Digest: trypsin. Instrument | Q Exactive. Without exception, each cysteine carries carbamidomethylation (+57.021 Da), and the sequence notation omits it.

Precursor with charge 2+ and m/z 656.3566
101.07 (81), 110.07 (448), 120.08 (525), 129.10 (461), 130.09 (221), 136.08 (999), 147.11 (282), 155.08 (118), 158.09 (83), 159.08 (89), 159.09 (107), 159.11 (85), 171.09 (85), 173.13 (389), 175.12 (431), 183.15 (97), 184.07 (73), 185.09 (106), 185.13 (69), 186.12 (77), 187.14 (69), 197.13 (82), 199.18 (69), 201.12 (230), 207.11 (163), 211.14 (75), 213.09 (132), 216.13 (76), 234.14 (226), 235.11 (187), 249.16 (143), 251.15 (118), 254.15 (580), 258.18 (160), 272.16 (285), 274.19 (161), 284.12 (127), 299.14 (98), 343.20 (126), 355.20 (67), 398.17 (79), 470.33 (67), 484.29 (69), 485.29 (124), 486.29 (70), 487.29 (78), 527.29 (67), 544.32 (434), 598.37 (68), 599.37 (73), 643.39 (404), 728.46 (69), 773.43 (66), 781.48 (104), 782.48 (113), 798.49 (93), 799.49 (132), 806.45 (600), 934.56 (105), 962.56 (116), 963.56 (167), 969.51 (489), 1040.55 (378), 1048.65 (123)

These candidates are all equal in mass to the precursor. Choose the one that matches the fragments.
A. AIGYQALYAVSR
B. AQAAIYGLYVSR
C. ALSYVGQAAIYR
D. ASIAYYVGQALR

D = ASIAYYVGQALR. The number of matched b and y ions is 2 for A, 1 for B, 4 for C and 10 for D.

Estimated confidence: 99%
Assigned peaks: 101.07 is imm(Q), 136.08 is imm(Y), 158.09 is y1-NH3, 159.08 is b2, 173.13 is internal SI-CO, 175.12 is y1, 185.13 is internal IA, 201.12 is internal SI, 207.11 is internal AY-CO, 235.11 is internal AY, 254.15 is b3-H2O, 272.16 is b3, 343.20 is b4, 398.17 is internal AYY, 487.29 is y4, 527.29 is y5-NH3, 544.32 is y5, 643.39 is y6, 806.45 is y7, 969.51 is y8, 1040.55 is y9